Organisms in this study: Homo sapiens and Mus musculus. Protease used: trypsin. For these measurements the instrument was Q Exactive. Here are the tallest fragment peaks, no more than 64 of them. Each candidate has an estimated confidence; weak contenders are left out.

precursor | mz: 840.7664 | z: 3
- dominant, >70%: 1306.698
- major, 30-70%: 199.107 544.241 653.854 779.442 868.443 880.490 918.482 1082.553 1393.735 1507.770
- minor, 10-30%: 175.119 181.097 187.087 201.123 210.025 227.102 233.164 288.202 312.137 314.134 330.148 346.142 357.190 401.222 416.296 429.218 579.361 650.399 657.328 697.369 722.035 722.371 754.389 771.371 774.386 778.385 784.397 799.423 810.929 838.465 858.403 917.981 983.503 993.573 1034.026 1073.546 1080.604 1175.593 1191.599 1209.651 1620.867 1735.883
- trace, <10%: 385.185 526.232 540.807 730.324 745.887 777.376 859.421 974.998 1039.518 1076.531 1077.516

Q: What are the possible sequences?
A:
  AVWPTMVDINSPESLTEAYKLR	99%

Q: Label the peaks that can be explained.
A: y1+ (175.119); int PT-H2O (181.097); int PT (199.107); int SL (201.123); int PE (227.102); y2+ (288.202); int PTM-H2O (312.137); int SPE (314.134); int PTM (330.148); int MVD (346.142); b3+ (357.190); int WPT (385.185); y3+ (416.296); int PTMV (429.218); y9++ (540.807); int PTMVD (544.241); y4+ (579.361); y5+ (650.399); y11++ (653.854); int PTMVDI (657.328); y12++ (697.369); y19+++ (722.035); y19+++ 13C (722.371); y13-NH3++ (745.887); y13++ (754.389); y6+ (779.442); y14++ (810.929); y15++ (868.443); y7+ (880.490); y16++ (917.981); y16++ 13C (918.482); y17-NH3++ (974.998); y17++ (983.503); y8+ (993.573); y18++ (1034.026); y19-H2O++ (1073.546); y9+ (1080.604); y19++ (1082.553); y20++ (1175.593); y10+ (1209.651); y11+ (1306.698); y12+ (1393.735); y13+ (1507.770); y14+ (1620.867); y15+ (1735.883)